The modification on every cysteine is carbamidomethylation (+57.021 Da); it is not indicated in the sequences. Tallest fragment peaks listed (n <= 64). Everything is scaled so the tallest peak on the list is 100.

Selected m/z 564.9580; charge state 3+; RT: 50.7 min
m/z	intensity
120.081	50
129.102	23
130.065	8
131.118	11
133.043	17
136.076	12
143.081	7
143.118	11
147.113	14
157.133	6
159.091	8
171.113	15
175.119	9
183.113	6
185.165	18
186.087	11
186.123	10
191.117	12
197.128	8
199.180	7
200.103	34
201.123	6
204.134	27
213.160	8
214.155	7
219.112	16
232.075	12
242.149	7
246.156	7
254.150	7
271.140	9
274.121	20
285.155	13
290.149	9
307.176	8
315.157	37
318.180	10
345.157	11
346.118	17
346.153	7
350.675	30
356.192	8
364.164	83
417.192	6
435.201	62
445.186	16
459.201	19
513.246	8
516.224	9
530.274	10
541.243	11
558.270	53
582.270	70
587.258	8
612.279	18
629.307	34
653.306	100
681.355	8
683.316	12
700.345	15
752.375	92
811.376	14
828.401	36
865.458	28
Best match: LCANVAAQIVAFACGK (confidence 0.99)
Mods: only the fixed ones
Formula: C73H121N21O21S2
Explained intensity: 84%
Order not fixed by the main ion series: L1-C2
Labelled peaks:
mz,ion
120.08,imm F
129.10,y1-H2O
133.04,imm C(cam)
143.08,int. AA
143.12,int. VA-CO
147.11,y1
171.11,int. VA
185.17,int. IV-CO
186.09,int. AN
186.12,y2-H2O
191.12,int. AF-CO
200.10,int. AQ
204.13,y2
213.16,int. IV
214.16,int. QI-CO
219.11,int. AF
232.08,int. CA
242.15,int. QI
271.14,int. AAQ
274.12,b2
285.16,int. ANV
290.15,int. AFA
318.18,int. VAF
345.16,b3
346.12,int. CAN
346.15,y3-H2O
356.19,int. ANVA
364.16,y3
417.19,y4-H2O
435.20,y4
445.19,int. CANV
459.20,b4
530.27,a5
541.24,b5-NH3
558.27,b5
582.27,y5
612.28,b6-NH3
629.31,b6
653.31,y6
683.32,b7-NH3
700.35,b7
752.38,y7
811.38,b8-NH3
828.40,b8
865.46,y8

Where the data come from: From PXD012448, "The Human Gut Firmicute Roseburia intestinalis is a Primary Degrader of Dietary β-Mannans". Source organism: Roseburia intestinalis L1-82. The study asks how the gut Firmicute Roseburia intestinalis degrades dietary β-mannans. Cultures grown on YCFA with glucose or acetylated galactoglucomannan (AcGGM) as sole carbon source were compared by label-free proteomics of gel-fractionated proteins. Sample conditions: strain: L1-82; genome: PRJNA30005; medium: YCFA with 0.5% glucose; time: mid-exponential phase. The protein sample was treated with trypsin for digestion. Fragmentation was carried out by HCD, with Q Exactive as the instrument.